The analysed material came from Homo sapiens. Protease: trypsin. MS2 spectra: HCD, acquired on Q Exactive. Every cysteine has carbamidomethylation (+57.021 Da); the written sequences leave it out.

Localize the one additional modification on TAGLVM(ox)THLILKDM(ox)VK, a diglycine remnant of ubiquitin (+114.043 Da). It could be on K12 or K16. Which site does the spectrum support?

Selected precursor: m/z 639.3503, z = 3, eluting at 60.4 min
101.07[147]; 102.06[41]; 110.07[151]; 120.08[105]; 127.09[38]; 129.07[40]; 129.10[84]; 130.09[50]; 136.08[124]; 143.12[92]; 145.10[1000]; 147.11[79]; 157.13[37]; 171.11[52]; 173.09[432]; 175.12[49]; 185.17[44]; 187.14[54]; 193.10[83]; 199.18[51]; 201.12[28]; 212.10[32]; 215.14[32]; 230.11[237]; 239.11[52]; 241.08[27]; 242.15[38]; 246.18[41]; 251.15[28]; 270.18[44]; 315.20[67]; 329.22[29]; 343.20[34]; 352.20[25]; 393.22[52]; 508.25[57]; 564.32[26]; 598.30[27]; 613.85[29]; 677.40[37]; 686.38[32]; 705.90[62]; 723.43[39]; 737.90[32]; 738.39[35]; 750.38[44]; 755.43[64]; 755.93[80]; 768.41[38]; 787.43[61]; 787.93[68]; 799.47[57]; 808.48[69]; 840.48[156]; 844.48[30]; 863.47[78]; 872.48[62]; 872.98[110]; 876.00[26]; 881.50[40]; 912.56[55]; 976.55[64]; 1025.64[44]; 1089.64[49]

Modification site K12, peptide TAGLVM(ox)THLILK(gg)DM(ox)VK. The evidence from y(1) at 147.11, y(3) at 393.22 and y(4) at 508.25 fits K12 and not K16.

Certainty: 99%
Fragment ions: 145.10 a(2), 173.09 b(2), 230.11 b(3), 840.48 y(14)-CH4SO^2, 110.07 immonium H, 101.07 internal AG-CO, 872.98 y(14)^2 M+1, 143.12 internal GL-CO, 129.10 y(1)-H2O, 755.93 y(12)-CH4SO^2 M+1, 147.11 y(1), 863.47 y(6), 787.93 y(12)^2 M+1, 315.20 a(4), 755.43 y(12)-CH4SO^2, 976.55 y(7), 872.48 y(14)^2, 705.90 y(11)-CH4SO^2, 787.43 y(12)^2, 508.25 y(4), 799.47 y(6)-CH4SO, 912.56 y(7)-CH4SO, 239.11 internal TH, 393.22 y(3), 171.11 internal GL, 130.09 y(1)-NH3, 1089.64 y(8), 1025.64 y(8)-CH4SO, 270.18 internal GLV, 750.38 y(5), 246.18 y(2), 129.07 internal AG, 242.15 internal AGL, 738.39 y(11)^2 M+1, 343.20 b(4), 737.90 y(11)^2, 686.38 y(5)-CH4SO, 212.10 b(3)-H2O, 613.85 y(9)^2, 329.22 y(3)-CH4SO, 251.15 internal HL, 352.20 internal THL